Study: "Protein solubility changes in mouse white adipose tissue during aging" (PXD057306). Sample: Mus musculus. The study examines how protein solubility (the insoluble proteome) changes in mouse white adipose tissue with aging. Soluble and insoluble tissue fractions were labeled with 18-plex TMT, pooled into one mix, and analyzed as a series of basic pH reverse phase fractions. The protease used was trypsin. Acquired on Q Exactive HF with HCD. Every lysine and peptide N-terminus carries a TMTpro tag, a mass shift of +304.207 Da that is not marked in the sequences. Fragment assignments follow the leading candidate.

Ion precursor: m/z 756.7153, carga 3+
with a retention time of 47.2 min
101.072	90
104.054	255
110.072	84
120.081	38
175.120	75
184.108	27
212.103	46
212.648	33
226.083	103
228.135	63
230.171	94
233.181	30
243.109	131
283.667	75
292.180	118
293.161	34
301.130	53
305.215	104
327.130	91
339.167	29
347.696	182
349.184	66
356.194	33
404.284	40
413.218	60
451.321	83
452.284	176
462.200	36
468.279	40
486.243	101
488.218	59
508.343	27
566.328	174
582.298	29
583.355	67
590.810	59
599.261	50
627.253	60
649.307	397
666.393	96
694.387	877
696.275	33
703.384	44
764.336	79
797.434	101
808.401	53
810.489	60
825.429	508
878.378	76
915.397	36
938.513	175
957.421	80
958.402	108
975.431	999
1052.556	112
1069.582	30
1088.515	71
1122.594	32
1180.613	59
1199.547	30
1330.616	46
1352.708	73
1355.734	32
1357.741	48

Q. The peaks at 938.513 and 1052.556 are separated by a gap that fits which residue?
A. The spacing of 114.043 matches asparagine (N), whose residue mass is 114.043.

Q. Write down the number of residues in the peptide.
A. 16 amino acid residues.

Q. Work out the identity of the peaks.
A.
- 175.120: y1
- 349.184: y3
- 486.243: y4
- 649.307: y5
- 764.336: y6
- 878.378: y7
- 975.431: y8
- 488.218: y8++
- 1088.515: y9
- 1330.616: y11
- 452.284: b1
- 566.328: b2
- 694.387: b3
- 825.429: b4
- 938.513: b5
- 1052.556: b6
- 1180.613: b7
- 957.421: y8-H2O
- 958.402: y8-NH3
- 1199.547: y10-NH3
- 808.401: b4-NH3
- 666.393: a3
- 797.434: a4
- 184.108: int(PN-CO)
- 212.103: int(PN)
- 228.135: int(LN)
- 243.109: int(NQ)
- 301.130: int(YH)
- 327.130: int(PND)
- 356.194: int(LNQ)
- 627.253: int(PNDYH)
- 101.072: immonium Q
- 104.054: immonium M
- 110.072: immonium H
- 120.081: immonium F
- 305.215: whole tag

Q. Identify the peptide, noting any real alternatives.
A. FNQMLNQIPNDYHSSR (confidence 0.99)

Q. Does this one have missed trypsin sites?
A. The peptide contains none.

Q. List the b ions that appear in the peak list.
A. b1, b2, b3, b4, b5, b6 and b7.

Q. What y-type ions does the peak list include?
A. y1, y3, y4, y5, y6, y7, y8, y9 and y11.